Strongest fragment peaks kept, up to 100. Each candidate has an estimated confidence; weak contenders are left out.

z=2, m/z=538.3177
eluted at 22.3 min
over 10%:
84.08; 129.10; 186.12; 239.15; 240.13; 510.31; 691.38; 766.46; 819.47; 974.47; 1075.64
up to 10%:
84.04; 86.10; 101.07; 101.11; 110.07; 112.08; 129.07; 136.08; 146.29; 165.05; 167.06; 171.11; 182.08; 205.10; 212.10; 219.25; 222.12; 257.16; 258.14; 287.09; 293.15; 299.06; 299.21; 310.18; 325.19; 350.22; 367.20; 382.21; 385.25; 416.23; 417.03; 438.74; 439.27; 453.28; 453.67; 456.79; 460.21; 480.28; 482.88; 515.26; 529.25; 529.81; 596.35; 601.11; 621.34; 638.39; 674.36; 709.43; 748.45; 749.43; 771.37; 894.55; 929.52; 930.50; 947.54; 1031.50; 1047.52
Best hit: KQKPNLGKY
Match confidence: high, 99%
Mods: none; Calculated monoisotopic mass: 1074.6186 Da; Explained intensity: 49%; Bonds covered: 7 of 8; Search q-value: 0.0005; Protein match: ATP-binding cassette sub-family E member 1 (ABCE1, P61221); Position in protein: 126-134; Taxon: Homo sapiens
Fragment assignments: 84.08 is imm(K-NH3) | 691.38 is y6 | 819.47 is y7 | 240.13 is b2-NH3 | 239.15 is b2-H2O | 510.31 is internal PNLGK | 766.46 is b7 | 257.16 is b2 | 930.50 is y8-NH3 | 310.18 is y2 | 325.19 is internal PNL | 894.55 is b8 | 136.08 is imm(Y) | 101.11 is a1 | 382.21 is internal PNLG | 367.20 is y3 | 101.07 is imm(Q) | 709.43 is b6 | 182.08 is y1 | 385.25 is b3 | 86.10 is imm(L/I) | 947.54 is y8 | 749.43 is b7-NH3 | 480.28 is y4 | 529.81 is precursor-NH3++ | 748.45 is b7-H2O | 453.28 is internal KPNL | 596.35 is b5 | 299.21 is internal LGK | 84.04 is imm(Q-NH3) | 439.27 is b8-NH3++ | 293.15 is y2-NH3

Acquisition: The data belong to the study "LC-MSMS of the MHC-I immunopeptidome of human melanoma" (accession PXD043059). Material from Homo sapiens was analysed. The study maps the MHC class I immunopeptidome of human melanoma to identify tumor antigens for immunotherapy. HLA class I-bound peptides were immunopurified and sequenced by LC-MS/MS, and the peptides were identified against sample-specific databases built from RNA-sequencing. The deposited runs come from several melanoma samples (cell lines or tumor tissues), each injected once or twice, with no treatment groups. Conditions of this sample: extract: MHC class I immunoprecipitated peptides. Digestion protocol: none (no protease). The mass spectrometer was orbitrap.